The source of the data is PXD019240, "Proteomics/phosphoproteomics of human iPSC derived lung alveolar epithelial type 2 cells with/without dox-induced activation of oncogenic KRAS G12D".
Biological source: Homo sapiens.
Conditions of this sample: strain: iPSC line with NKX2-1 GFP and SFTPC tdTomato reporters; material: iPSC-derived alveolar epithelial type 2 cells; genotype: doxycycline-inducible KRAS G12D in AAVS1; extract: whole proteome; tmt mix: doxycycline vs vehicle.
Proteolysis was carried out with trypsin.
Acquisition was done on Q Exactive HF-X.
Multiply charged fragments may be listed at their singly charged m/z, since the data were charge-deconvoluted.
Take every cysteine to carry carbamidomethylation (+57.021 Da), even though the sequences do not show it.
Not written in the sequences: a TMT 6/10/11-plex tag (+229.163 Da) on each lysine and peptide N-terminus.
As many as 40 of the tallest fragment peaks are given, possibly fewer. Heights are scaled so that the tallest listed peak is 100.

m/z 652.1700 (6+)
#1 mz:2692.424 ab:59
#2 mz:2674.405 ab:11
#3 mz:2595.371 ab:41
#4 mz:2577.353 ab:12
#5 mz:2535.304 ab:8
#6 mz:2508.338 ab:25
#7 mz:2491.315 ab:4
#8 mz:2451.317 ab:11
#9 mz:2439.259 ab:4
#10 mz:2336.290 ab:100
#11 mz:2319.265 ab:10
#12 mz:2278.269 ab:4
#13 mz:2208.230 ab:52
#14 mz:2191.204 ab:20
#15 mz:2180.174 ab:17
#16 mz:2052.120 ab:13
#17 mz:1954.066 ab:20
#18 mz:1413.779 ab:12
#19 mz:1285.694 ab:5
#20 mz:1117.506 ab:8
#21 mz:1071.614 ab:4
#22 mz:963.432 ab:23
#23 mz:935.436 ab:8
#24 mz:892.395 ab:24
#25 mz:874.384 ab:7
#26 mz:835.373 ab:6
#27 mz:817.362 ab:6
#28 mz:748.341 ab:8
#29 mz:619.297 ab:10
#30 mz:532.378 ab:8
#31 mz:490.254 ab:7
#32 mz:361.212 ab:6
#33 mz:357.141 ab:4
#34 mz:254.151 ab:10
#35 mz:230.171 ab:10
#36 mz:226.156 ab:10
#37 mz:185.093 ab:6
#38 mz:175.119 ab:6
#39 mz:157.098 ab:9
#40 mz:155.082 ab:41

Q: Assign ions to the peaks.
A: 2336.290 (y(18)); 2692.424 (y(22)); 2208.230 (y(16)); 2595.371 (y(21)); 155.082 (internal-PG); 2508.338 (y(20)); 892.395 (b(6)); 963.432 (b(7)); 2191.204 (y(16)-NH3); 1413.779 (y(10)); 2577.353 (y(21)-H2O); 2674.405 (y(22)-H2O); 2451.317 (y(19)); 2319.265 (y(18)-NH3); 619.297 (b(3)); 230.171 (whole tag); 254.151 (internal-PGV); 157.098 (internal-GV); 748.341 (b(4)); 532.378 (y(2)); 935.436 (a(7)); 1117.506 (b(9)); 490.254 (b(2)); 874.384 (b(6)-H2O); 817.362 (b(5)-H2O); 175.119 (y(1)); 361.212 (b(1)); 835.373 (b(5)); 185.093 (internal-PS); 2491.315 (y(20)-NH3); 357.141 (internal-PSGN[Deamidated]); 1071.614 (y(7))

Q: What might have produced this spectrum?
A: MEEESGAPGVPSGN[Deamidated]GAPGPKGEGERPAQNEKR
Reliability: confident

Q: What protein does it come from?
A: Heterogeneous nuclear ribonucleoprotein M (HNRNPM, P52272), residues 18 to 49.

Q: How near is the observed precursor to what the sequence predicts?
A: The m/z calculates to 652.1696, so the error is +0.6 ppm.